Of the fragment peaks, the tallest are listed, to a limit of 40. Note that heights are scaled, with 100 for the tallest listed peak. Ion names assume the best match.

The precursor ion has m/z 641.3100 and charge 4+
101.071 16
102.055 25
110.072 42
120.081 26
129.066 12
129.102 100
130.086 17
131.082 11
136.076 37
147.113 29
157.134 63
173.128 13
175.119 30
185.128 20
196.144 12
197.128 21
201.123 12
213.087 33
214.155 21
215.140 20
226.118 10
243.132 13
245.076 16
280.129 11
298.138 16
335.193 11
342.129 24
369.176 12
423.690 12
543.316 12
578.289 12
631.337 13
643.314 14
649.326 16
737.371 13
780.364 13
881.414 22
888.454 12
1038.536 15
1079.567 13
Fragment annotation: 102.055 imm. E, 129.102 y1-H2O, 130.086 y1-NH3, 147.113 y1, 157.134 a2, 185.128 b2, 335.193 y3, 888.454 y16^2+, 1079.567 y10
Peptide call: AIEDEGGNPDEIEITSEGNKKTSK selected as M+1
Estimated probability: 50%
Lower-ranked matches: AIEDEGGN[+0.9840]PDEIEITSEGNKKTSK (prob. 5%)
Precursor neutral mass: 2561.211 Da (M+1 peak)

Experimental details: Species of origin: Homo sapiens. Experimental condition: material: peripheral blood mononuclear cells; treatment: inflammatory stimulation plus dexamethasone; extract: nuclear proteins; method: Q Exactive LC-MS/MS. Protein digestion was performed with trypsin. Acquired with HCD fragmentation.